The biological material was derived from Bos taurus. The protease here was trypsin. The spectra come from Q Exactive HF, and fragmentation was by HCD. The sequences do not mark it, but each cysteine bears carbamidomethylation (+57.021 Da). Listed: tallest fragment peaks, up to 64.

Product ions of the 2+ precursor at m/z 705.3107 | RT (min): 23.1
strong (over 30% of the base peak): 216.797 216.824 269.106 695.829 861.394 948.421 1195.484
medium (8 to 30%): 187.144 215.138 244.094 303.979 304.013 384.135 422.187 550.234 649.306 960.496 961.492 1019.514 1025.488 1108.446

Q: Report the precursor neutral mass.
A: 1408.607 Da, which is the difference m/z − 1.00728 multiplied by 2.

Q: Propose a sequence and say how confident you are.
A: ITSCSPDVQCSR
Probability correct: 0.99

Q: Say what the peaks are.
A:
y3 +CSR 422.187
y4 +Q 550.234
y5 +V 649.306
y7 +PD 861.394
y8 +S 948.421
y9 +C 1108.446
y10 +S 1195.484
b2 +IT 215.138
a2 187.144

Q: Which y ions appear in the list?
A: y3, y4, y5, y7, y8, y9 and y10.

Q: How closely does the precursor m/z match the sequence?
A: Using the theoretical m/z of 705.3110, one obtains an error of -0.5 ppm.

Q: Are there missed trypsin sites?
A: Zero missed sites.